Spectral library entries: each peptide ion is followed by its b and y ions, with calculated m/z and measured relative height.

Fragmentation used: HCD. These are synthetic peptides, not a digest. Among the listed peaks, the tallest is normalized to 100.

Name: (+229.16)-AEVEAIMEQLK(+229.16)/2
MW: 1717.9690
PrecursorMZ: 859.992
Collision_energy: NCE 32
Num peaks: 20
301.2073 40 b1
376.2757 80 y1
430.2499 80 b2
489.3598 40 y2
529.3184 40 b3
617.4184 40 y3
658.3609 80 b4
729.3980 80 b5
746.4610 40 y4
842.4821 100 b6
877.5015 80 y5
973.5226 40 b7
990.5855 40 y6
1061.6227 60 y7
1102.5652 40 b8
1190.6653 60 y8
1230.6238 40 b9
1289.7336 40 y9
1343.7078 40 b10
1418.7762 20 y10

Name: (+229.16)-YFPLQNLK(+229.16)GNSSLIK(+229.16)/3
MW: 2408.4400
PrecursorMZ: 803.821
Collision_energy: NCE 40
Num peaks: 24
376.2757 88 y1
393.2336 100 b1
489.3598 30 y2
540.3019 71 b2
602.4438 8 y3
637.3547 4 b3
652.9188 11 y8^2
689.4759 11 y4
709.4608 9 y9^2
731.9448 9 b8^2
750.4388 23 b4
766.4822 9 y10^2
776.5079 14 y5
830.5115 10 y11^2
878.4974 14 b5
904.5090 11 b12^2
935.5800 28 y13^2
947.5723 39 y7
961.0510 4 b13^2
992.5403 17 b6
1009.1141 6 y14^2
1017.5930 5 b14^2
1105.6244 11 b7
1304.8302 8 y8

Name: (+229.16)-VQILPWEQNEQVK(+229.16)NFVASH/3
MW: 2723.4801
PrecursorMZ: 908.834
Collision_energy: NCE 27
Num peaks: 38
156.0768 81 y1
243.1088 55 y2
314.1459 48 y3
329.2386 15 b1
457.2972 11 b2
516.2954 6 y7^2
560.2827 7 y5
565.8296 5 y8^2
570.3813 26 b3
629.8589 7 y9^2
674.3256 12 y6
683.4653 100 b4
694.3802 5 y10^2
751.4017 7 y11^2
780.5181 2 b5
815.4310 8 y12^2
879.9523 5 y13^2
966.5974 12 b6
1021.5183 16 y15^2
1026.0881 18 b13^2
1031.5835 15 y7
1078.0603 5 y16^2
1083.1096 12 b14^2
1095.6400 14 b7
1130.6520 7 y8
1156.6438 19 b15^2
1198.6316 5 y18^2
1206.1780 31 b16^2
1223.6986 5 b8
1241.6965 29 b17^2
1258.7106 4 y9
1285.2125 34 b18^2
1337.7415 3 b9
1387.7532 3 y10
1466.7841 2 b10
1501.7960 3 y11
1594.8427 1 b11
1629.8546 2 y12

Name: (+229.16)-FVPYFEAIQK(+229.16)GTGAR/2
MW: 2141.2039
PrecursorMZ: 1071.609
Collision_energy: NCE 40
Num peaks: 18
175.1190 5 y1
303.1775 2 y3
377.2386 100 b1
461.2467 5 y5
476.3070 34 b2
565.8458 2 y9^2
573.3598 2 b3
736.4232 3 b4
785.4330 2 y12^2
818.5046 2 y6
833.9594 5 y13^2
883.4915 2 b5
946.5632 2 y7
1012.5341 2 b6
1083.5713 3 b7
1130.6843 7 y9
1406.7953 2 y11
1666.9114 12 y13

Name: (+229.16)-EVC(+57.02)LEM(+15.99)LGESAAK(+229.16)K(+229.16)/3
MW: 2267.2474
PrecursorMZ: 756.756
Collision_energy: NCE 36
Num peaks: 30
359.2128 100 b1
367.2704 11 y2^2
376.2757 72 y1
402.7890 26 y3^2
438.3076 35 y4^2
458.2812 65 b2
481.8236 85 y5^2
546.3448 22 y6^2
574.8556 54 y7^2
618.3119 75 b3
631.3976 40 y8^2
731.3959 61 b4
733.5336 29 y2
769.4366 7 y10^2
804.5707 39 y3
825.9787 5 y11^2
860.4385 98 b5
875.6078 26 y4
905.9940 13 y12^2
946.9968 14 b13^2
955.5282 13 y13^2
962.6399 43 y5
1007.4739 23 b6
1091.6825 18 y6
1120.5580 6 b7
1148.7040 63 y7
1177.5795 4 b8
1261.7880 19 y8
1306.6221 6 b9
1535.7283 3 b12

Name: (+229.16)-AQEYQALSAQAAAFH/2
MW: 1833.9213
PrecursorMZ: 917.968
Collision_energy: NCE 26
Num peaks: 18
156.0768 100 y1
301.2073 6 b1
303.1452 61 y2
374.1823 28 y3
445.2194 17 y4
516.2565 11 y5
558.3085 11 b3
721.3718 6 b4
802.3842 6 y8
849.4304 11 b5
920.4675 17 b6
1033.5516 17 b7
1120.5836 6 b8
1191.6207 6 b9
1319.6793 6 b10
1390.7164 6 b11
1461.7535 6 b12
1532.7906 11 b13

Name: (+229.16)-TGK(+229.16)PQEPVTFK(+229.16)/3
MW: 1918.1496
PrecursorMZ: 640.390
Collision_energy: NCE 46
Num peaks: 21
331.2179 32 b1
373.2523 41 b3^2
376.2757 100 y1
388.2393 32 b2
421.7787 4 b4^2
485.8079 47 b5^2
523.3442 67 y2
550.3292 46 b6^2
598.8556 33 b7^2
624.3918 99 y3
648.3898 11 b8^2
698.9136 2 b9^2
723.4603 20 y4
745.4973 36 b3
820.5130 86 y5
949.5556 10 y6
970.6086 12 b5
1077.6141 3 y7
1099.6511 9 b6
1174.6670 20 y8
1196.7040 4 b7